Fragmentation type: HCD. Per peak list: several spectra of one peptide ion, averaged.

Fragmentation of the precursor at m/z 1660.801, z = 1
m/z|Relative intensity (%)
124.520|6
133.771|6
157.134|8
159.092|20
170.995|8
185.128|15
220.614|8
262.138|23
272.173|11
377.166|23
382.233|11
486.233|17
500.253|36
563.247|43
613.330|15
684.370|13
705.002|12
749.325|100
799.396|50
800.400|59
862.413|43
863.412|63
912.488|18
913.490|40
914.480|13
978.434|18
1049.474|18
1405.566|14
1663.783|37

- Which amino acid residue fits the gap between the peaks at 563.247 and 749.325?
  Peak-to-peak difference 186.078; matches tryptophan (W), residue mass 186.079.

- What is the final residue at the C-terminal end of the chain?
  Lysine, K.

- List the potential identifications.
  1. ALEWLADIWWDDK	confident

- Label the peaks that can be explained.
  [(157.13, "a(2)"), (159.09, "immonium W"), (185.13, "b(2)"), (262.14, "y(2)"), (377.17, "y(3)"), (486.23, "int(WLAD)"), (500.25, "b(4)"), (563.25, "y(4)"), (613.33, "b(5)"), (684.37, "b(6)"), (749.33, "y(5)"), (799.40, "b(7)"), (862.41, "y(6)"), (912.49, "b(8)")]

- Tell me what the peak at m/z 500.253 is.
  The peak at m/z 500.253 is the ion b(4), which here means the first 4 residues (ALEW), charge 1+.

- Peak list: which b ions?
  b2, b4, b5, b6, b7 and b8.

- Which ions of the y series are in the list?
  y2, y3, y4, y5 and y6.